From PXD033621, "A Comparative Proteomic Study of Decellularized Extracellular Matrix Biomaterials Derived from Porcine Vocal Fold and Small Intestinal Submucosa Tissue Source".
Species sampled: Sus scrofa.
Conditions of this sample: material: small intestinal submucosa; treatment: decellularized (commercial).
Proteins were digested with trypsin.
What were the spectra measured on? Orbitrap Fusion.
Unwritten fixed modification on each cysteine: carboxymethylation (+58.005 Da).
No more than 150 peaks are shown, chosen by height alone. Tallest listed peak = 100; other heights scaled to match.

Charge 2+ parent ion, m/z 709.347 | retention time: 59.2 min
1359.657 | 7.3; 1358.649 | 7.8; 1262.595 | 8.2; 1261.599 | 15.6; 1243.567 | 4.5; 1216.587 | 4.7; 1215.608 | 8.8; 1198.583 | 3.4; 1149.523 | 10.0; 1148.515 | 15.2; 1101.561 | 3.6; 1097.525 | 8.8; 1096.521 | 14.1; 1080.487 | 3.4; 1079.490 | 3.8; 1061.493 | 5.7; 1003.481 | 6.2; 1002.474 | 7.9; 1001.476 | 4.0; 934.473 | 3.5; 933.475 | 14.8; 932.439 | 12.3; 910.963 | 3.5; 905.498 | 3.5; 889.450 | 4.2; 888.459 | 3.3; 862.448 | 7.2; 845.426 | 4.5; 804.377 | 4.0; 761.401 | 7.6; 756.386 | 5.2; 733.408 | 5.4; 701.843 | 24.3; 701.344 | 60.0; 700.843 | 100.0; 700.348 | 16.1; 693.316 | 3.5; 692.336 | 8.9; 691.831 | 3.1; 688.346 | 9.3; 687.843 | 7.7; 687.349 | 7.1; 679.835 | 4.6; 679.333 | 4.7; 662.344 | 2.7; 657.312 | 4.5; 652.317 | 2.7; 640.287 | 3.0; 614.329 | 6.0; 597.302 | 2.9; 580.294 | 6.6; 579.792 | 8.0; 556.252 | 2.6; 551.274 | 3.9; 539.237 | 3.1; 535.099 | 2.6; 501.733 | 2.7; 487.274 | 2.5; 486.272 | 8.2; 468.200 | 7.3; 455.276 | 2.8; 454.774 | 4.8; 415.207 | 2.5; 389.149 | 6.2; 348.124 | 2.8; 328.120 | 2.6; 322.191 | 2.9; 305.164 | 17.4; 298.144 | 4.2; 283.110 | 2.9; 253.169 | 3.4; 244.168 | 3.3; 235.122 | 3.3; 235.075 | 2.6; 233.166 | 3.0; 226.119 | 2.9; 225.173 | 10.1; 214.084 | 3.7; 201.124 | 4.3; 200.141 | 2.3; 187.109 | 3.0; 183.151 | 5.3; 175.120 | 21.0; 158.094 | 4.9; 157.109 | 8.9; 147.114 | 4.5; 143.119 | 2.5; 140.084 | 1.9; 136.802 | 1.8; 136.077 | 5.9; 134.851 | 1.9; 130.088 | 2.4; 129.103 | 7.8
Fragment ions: 175.120 [y1], 322.191 [y2], 556.252 [y4], 657.312 [y5], 804.377 [y6], 932.439 [y7], 1061.493 [y8], 1148.515 [y9], 1261.599 [y10], 486.272 [b4], 614.329 [b5], 761.401 [b6], 862.448 [b7], 933.475 [b8], 1096.521 [b9], 157.109 [y1-H2O], 158.094 [y1-NH3], 305.164 [y2-NH3], 468.200 [y3-NH3], 539.237 [y4-NH3], 640.287 [y5-NH3], 253.169 [b2-NH3], 597.302 [b5-NH3], 845.426 [b7-NH3], 1079.490 [b9-NH3], 733.408 [a6], 905.498 [a8], 700.348 [precursor-H2O 2+], 700.843 [precursor-NH3 2+], 201.124 [internal-IS], 235.075 [internal-AM(diox)], 487.274 [b4 iso1], 701.344 [precursor-NH3 2+ iso1], 701.843 [precursor-NH3 2+ iso2], 934.473 [b8 iso1], 1080.487 [b9-NH3 iso1], 1097.525 [b9 iso1], 1149.523 [y9 iso1], 1262.595 [y10 iso1]
Proposed peptide: RISEQFTAM(diox)FR
Confidence: very likely, 90%
Calculated monoisotopic mass: 1416.6820 Da | Intensity explained: 65% | Cleavages seen: 10 of 10 | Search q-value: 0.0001